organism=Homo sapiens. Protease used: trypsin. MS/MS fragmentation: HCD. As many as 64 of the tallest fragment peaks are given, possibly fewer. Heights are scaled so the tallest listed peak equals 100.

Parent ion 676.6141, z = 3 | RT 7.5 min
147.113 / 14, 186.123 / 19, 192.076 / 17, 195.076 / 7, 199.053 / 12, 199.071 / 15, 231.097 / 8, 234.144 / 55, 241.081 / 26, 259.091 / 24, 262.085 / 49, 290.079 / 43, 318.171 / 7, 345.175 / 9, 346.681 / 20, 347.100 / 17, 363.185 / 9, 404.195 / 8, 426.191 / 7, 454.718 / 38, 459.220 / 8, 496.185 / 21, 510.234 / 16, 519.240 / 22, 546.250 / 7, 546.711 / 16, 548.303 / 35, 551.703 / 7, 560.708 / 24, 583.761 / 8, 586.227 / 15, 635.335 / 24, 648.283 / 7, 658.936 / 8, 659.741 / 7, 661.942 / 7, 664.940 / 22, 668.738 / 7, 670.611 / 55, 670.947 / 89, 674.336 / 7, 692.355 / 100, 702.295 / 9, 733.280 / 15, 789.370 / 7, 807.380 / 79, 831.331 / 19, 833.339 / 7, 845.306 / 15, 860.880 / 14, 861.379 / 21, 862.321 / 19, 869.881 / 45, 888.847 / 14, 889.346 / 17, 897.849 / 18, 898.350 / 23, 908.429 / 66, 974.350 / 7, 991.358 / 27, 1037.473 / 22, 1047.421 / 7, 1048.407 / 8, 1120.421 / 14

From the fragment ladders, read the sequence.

The precursor m/z of 676.6141 at charge 3+ translates to a neutral mass of 2026.820 Da.

Reading the y ions from the C-terminus, with water plus a proton (19.018) as the start:
y1 147.113: +128.095 = K
y2 234.144: +87.031 = S
y3 363.185: +129.041 = E
y5 548.303: +185.118 = a gap (could be G + K, in either order)
y6 635.335: +87.032 = S
y7 692.355: +57.020 = G
y8 807.380: +115.025 = D
y9 908.429: +101.049 = T
y10 1037.473: +129.044 = E
Last y ion to whole peptide (MH+): 990.35 = a gap, not read here

Start at 1.007 (a proton) and follow the b series from the N-terminus:
b2 290.079: +289.072 = a gap (could be C(+57.02) + E, in either order)
b3 347.100: +57.021 = G
b? 733.280: +386.180 = a gap, not read here
b? 862.321: +129.041 = E
b? 991.358: +129.037 = E

Reading, N- to C-terminus: {289.072}G{386.180}EEETDGS{185.118}ESK (unresolved stretches are given as masses).

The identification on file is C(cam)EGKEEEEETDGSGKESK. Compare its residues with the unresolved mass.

C(cam)E weighs 289.073, for the gap of 289.072.
KEE weighs 386.180, for the gap of 386.180.
GK weighs 185.116, for the gap of 185.118.
The whole peptide comes to 2026.827 Da, against 2026.820 measured.

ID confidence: very high
Annotation: 147.113 y1; 234.144 y2; 363.185 y3; 548.303 y5; 635.335 y6; 318.171 y6^2; 692.355 y7; 346.681 y7^2; 807.380 y8; 404.195 y8^2; 908.429 y9; 454.718 y9^2; 1037.473 y10; 519.240 y10^2; 583.761 y11^2; 648.283 y12^2; 869.881 y16^2; 290.079 b2; 347.100 b3; 733.280 b6; 862.321 b7; 991.358 b8; 496.185 b8^2; 560.708 b9^2; 668.738 b11^2; 897.849 b16^2; 345.175 y3-18; 789.370 y8-18; 510.234 y10-18^2; 860.880 y16-18^2; 586.227 b5-18; 551.703 b9-18^2; 659.741 b11-18^2; 888.847 b16-18^2; 889.346 b16-17^2; 262.085 a2; 670.611 parent-18^3; 186.123 int(GK); 231.097 int(ET); 241.081 int(EE-18); 259.091 int(EE); 670.947 parent-18^3 iso1; 861.379 y16-18^2 iso1; 898.350 b16^2 iso1